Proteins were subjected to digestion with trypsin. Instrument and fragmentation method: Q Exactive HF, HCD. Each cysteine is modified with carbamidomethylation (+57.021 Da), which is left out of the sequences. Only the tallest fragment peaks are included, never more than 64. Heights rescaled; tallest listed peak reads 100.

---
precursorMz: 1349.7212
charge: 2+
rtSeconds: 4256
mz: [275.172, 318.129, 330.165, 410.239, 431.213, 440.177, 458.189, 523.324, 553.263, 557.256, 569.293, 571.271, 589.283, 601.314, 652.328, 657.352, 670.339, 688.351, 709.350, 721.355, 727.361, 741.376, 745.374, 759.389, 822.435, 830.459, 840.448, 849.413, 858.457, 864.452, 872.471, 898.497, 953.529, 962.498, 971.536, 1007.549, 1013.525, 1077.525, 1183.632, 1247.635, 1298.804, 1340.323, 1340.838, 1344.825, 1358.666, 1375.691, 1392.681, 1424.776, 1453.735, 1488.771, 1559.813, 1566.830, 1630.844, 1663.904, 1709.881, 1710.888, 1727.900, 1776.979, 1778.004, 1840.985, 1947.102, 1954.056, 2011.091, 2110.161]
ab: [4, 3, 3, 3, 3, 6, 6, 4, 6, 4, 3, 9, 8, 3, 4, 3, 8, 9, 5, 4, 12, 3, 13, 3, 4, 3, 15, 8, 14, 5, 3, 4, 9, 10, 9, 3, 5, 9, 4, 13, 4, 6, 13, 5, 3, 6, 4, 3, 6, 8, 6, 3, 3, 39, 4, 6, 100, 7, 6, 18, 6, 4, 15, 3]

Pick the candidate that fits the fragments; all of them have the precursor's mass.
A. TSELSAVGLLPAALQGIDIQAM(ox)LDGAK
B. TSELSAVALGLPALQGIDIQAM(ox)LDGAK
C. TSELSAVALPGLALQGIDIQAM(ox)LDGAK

Pick A, TSELSAVGLLPAALQGIDIQAM(ox)LDGAK. The counts of b and y ions that match are 23 for A, 17 for B and 17 for C.

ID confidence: secure, 99%
Fragment matches:
275.172  y3
721.355  y7
849.413  y8
962.498  y9
1077.525  y10
1247.635  y12
1375.691  y13
1488.771  y14
1559.813  y15
1630.844  y16
1727.900  y17
864.452  y17 2+
1840.985  y18
1954.056  y19
2011.091  y20
2110.161  y21
318.129  b3
431.213  b4
589.283  b6
688.351  b7
745.374  b8
858.457  b9
971.536  b10
898.497  y9-CH4SO
1013.525  y10-CH4SO
1183.632  y12-CH4SO
1358.666  y13-NH3
1424.776  y14-CH4SO
1663.904  y17-CH4SO
1709.881  y17-H2O
1710.888  y17-NH3
1776.979  y18-CH4SO
1947.102  y20-CH4SO
571.271  b6-H2O
670.339  b7-H2O
727.361  b8-H2O
840.448  b9-H2O
953.529  b10-H2O
830.459  a9
330.165  int SEL